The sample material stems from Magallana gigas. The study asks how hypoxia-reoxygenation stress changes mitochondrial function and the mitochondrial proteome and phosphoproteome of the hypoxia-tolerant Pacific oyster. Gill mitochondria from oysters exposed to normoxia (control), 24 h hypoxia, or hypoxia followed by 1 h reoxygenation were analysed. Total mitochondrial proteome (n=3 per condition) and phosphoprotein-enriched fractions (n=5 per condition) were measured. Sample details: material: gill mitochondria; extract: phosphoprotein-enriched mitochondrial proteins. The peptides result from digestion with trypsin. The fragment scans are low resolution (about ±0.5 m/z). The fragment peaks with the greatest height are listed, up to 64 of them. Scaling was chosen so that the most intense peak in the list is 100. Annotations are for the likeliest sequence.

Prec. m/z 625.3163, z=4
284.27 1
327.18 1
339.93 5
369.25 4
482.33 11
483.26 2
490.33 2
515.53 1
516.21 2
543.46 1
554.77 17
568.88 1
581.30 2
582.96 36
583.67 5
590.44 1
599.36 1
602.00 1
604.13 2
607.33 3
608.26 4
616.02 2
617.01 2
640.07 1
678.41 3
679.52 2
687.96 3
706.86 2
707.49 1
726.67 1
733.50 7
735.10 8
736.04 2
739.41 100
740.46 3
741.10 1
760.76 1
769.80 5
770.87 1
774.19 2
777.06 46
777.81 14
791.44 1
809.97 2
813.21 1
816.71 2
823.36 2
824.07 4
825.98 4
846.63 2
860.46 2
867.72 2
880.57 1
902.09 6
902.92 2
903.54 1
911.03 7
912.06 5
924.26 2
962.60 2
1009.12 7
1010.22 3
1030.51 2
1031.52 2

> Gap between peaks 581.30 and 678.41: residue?
A residue mass of 97.05, that of proline (P), matches the observed gap of 97.11.

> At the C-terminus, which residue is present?
Arginine, i.e. R.

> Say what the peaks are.
- y3, 369.25
- y4, 482.33
- y5, 581.30
- y6, 678.41
- y6²⁺, 339.93
- y13²⁺, 735.10
- y14²⁺, 816.71
- y19³⁺, 739.41
- b9, 1030.51
- b16²⁺, 911.03
- b18²⁺, 1009.12
- y20³⁺ or b14-H2O²⁺, 777.06
- y4 13C, 483.26
- b9 13C, 1031.52

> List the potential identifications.
AVLPGHEYYPGKEEYSPVIGHR, probability 99%

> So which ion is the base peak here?
m/z 739.41 represents y19³⁺, namely the last 19 residues (PGHEYYPGKEEYSPVIGHR), charge 3+.

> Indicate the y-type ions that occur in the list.
y3, y4, y5, y6, y13, y14 and y19.